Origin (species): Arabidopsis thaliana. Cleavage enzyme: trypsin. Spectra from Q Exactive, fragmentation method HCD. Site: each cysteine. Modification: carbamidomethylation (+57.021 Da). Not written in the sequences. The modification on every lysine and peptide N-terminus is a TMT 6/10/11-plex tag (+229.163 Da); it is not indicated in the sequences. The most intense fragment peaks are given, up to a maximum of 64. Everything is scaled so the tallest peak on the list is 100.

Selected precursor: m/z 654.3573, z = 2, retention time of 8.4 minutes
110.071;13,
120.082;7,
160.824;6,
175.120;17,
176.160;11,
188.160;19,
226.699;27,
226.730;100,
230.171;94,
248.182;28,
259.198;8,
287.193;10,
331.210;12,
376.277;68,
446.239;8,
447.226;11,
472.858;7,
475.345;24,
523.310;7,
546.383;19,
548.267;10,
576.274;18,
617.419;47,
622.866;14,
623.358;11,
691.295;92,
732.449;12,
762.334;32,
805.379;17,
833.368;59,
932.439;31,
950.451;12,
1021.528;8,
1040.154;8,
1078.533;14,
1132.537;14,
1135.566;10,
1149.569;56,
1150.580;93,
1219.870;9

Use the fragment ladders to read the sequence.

The precursor sits at m/z 654.3573 with charge 2+, so the neutral mass is 1306.700 Da.

y-ion series, C-terminus onward, starting at 19.018 (water plus a proton):
y1 376.277: +357.259 = K(+229.16)
y2 475.345: +99.068 = V
y3 546.383: +71.038 = A
y4 617.419: +71.036 = A
y5 732.449: +115.030 = D
y7 1021.528: +289.079 = a gap that could be C(+57.02) + E
Subtracting the last y ion from MH+: 286.18 = G with the terminal +229.16

b fragments, read from the N-terminus, starting with one proton (1.007):
b1 287.193: +286.186 = G with the terminal +229.16
b2 447.226: +160.033 = C(+57.02)
b3 576.274: +129.048 = E
b4 691.295: +115.021 = D
b5 762.334: +71.039 = A
b6 833.368: +71.034 = A
b7 932.439: +99.071 = V
Last b ion to MH+ minus water: 357.26 = K(+229.16)

This spectrum was matched to GCEDAAVK, which has a computed mass of 1306.696 Da.

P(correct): 0.90
Fragment assignments:
y1 376.277
y2 475.345
y3 546.383
y4 617.419
y5 732.449
y7 1021.528
b1 287.193
b2 447.226
b3 576.274
b4 691.295
b5 762.334
b6 833.368
b7 932.439
a1 259.198
a3 548.267
a6 805.379
cleaved tag 230.171